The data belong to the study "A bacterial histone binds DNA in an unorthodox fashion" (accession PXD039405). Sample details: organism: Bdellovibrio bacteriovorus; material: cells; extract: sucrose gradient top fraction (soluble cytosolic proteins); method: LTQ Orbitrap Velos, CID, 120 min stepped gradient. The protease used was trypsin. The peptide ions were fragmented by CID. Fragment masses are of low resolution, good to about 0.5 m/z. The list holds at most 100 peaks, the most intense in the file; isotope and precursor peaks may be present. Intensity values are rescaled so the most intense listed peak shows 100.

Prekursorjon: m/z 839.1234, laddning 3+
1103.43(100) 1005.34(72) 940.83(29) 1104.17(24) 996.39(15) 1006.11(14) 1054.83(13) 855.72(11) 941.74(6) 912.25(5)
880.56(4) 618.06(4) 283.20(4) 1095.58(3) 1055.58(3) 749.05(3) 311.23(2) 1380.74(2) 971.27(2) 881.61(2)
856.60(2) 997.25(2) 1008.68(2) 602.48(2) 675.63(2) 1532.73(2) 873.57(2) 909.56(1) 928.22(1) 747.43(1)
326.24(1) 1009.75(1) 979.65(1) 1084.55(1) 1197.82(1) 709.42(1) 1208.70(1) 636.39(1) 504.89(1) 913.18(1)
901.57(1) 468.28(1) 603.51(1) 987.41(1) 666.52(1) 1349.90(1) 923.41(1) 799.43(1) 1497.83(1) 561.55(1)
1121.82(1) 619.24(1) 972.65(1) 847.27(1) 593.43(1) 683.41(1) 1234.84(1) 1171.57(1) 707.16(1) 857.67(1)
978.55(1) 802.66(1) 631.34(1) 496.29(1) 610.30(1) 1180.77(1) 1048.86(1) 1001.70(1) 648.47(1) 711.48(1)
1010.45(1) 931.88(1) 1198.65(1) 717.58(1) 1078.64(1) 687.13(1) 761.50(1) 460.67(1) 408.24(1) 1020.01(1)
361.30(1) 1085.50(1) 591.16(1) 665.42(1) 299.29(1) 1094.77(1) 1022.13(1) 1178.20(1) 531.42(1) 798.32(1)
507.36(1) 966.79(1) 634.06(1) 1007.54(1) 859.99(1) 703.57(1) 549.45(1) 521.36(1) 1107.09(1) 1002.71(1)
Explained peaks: 1103.43 -> y20++ | 1005.34 -> y18++ | 940.83 -> y17++ | 996.39 -> y18-H2O++ | 1054.83 -> y19++ | 855.72 -> y15++ | 912.25 -> y16++ | 880.56 -> y8 | 618.06 -> y11++ | 283.20 -> a2 | 749.05 -> y13++ | 311.23 -> b2 | 881.61 -> y8 isotope
Proposed peptide: YFPVEGLNVFDLLKYDAAVITK
Match probability: 0.99
Runners-up: none close
Mods: none; Calculated monoisotopic mass: 2514.3410 Da; Precursor mass error: +2.9 ppm; Bonds covered: 9 of 21; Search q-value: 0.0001; From protein: Large ribosomal subunit protein uL4 (rplD, P61061); Protein's organism: Bdellovibrio bacteriovorus; Measured neutral mass: 2514.348 Da